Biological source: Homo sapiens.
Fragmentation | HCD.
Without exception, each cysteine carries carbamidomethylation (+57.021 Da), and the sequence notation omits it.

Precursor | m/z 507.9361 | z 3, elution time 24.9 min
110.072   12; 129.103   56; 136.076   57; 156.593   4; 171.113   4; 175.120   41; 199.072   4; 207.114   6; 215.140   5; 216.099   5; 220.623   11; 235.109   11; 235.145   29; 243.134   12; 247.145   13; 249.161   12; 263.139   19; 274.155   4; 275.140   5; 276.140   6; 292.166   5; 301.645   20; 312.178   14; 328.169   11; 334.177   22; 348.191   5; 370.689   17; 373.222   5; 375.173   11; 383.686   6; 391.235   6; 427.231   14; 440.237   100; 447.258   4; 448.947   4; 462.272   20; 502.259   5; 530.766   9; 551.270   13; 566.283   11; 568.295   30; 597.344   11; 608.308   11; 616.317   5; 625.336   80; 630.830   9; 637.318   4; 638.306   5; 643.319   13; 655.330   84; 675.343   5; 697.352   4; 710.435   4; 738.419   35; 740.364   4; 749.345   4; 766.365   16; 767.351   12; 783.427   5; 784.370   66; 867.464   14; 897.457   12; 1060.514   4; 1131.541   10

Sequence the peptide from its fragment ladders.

The precursor's neutral mass is 1520.786 Da, given m/z 507.9361 and charge 3+.

y ions read from the C-terminal end; the starting point is water plus a proton (19.018):
y1 175.120: +156.102 = R
y2 312.178: +137.058 = H
y(n) 440.237: +128.059 = perhaps Q, or A + G (order unknown)
y(n) 568.295: +128.058 = Q
y(n) 655.330: +87.035 = S
y(n) 784.370: +129.040 = E
y(n) 897.457: +113.087 = L/I
y(n) 1060.514: +163.057 = Y
Beyond the last y ion, up to the whole peptide (MH+): 461.28 = a gap, left open

Beginning at a proton (1.007), read the b ions from the N-terminus:
b2 292.166: +291.159 = perhaps K + Y (order unknown)
b3 391.235: +99.069 = V
b4 462.272: +71.037 = A
b5 625.336: +163.064 = Y
b6 738.419: +113.083 = L/I
b7 867.464: +129.045 = E

These singly charged ions give only part of the sequence: [291.159]VAYLESQ[128.059]HR. L = Leu or Ile.

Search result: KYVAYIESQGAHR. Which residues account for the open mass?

291.159: KY, 291.158 by calculation
128.059: GA, 128.059 by calculation
Whole peptide: calculated 1520.774 Da, measured 1520.786.

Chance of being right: 0.99
Labelled peaks: 175.120 (y1) | 312.178 (y2) | 156.593 (y2++) | 440.237 (y4) | 220.623 (y4++) | 568.295 (y5) | 655.330 (y6) | 328.169 (y6++) | 784.370 (y7) | 897.457 (y8) | 1060.514 (y9) | 530.766 (y9++) | 566.283 (y10++) | 697.352 (y12++) | 292.166 (b2) | 391.235 (b3) | 462.272 (b4) | 625.336 (b5) | 738.419 (b6) | 867.464 (b7) | 551.270 (y5-NH3) | 276.140 (y5-NH3++) | 637.318 (y6-H2O) | 638.306 (y6-NH3) | 766.365 (y7-H2O) | 767.351 (y7-NH3) | 383.686 (y7-H2O++) | 274.155 (b2-H2O) | 275.140 (b2-NH3) | 373.222 (b3-H2O) | 608.308 (b5-NH3) | 597.344 (a5) | 502.259 (precursor-NH3+++) | 171.113 (int. VA) | 207.114 (int. AY-CO) | 215.140 (int. IE-CO) | 216.099 (int. SQ) | 235.109 (int. AY) | 235.145 (int. YV-CO) | 243.134 (int. IE) | 263.139 (int. YV) | 334.177 (int. YVA) | 348.191 (int. AYI) | 447.258 (int. VAYI) | 110.072 (immonium H) | 136.076 (immonium Y)